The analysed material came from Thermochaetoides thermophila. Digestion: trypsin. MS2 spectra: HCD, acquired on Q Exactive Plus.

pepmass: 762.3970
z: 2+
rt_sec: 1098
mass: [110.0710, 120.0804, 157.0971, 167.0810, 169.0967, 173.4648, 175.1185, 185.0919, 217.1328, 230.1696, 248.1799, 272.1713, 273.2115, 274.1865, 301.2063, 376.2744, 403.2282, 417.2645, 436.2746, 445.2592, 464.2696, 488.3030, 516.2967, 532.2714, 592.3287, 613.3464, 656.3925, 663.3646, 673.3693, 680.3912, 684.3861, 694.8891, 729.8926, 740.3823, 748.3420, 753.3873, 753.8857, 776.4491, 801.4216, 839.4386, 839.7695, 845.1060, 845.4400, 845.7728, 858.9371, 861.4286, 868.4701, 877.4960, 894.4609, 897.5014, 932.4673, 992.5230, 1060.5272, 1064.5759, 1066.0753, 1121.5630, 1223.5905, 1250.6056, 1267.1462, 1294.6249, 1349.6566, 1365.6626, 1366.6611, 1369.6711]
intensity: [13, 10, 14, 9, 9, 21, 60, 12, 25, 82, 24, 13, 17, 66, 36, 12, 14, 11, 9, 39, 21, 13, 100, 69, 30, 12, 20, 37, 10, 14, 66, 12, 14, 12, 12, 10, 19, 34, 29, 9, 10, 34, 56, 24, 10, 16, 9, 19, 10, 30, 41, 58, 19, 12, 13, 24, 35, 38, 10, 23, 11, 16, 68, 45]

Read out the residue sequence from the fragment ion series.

The neutral mass is 1522.779 Da for the 2+ precursor at m/z 762.3970.

y ions, from the C-terminus, starting at water plus a proton (19.018):
y1 175.1185: +156.1007 = R
y2 274.1865: +99.0680 = V
y3 403.2282: +129.0417 = E
y4 532.2714: +129.0432 = E
y6 748.3420: +216.0706 = a gap that fits D + T, or E + S (order open)
y7 861.4286: +113.0866 = L/I
y8 932.4673: +71.0387 = A
y9 1060.5272: +128.0599 = Q
y10 1223.5905: +163.0633 = Y
From the final y ion to the whole peptide (MH+): 300.20 = A with the terminal +229.16

Take a proton (1.007) as the start and read the b series from the N-terminus:
b1 301.2063: +300.1990 = A with the terminal +229.16
b2 464.2696: +163.0633 = Y
b3 592.3287: +128.0591 = Q
b4 663.3646: +71.0359 = A
b5 776.4491: +113.0845 = L/I
b6 877.4960: +101.0469 = T
b7 992.5230: +115.0270 = D
b8 1121.5630: +129.0400 = E
b9 1250.6056: +129.0426 = E
Last b ion to MH+ minus water: 255.17 = a gap that fits R + V (order open)

The peptide that matches is [+229.1629]-AYQALTDEEVR, with a calculated mass of 1522.783 Da. Telling L from I takes more than these masses.

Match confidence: very high
Fragment ions: 230.17: tag ion, 532.27: y4, 274.19: y2, 175.12: y1, 992.52: b7, 932.47: y8, 1250.61: b9, 663.36: b4, 301.21: b1, 1223.59: y10, 776.45: b5, 592.33: b3, 1121.56: b8, 464.27: b2, 1060.53: y9, 753.89: precursor-NH3(2+), 877.50: b6, 273.21: a1, 861.43: y7, 403.23: y3, 748.34: y6, 753.39: precursor-H2O(2+), 436.27: a2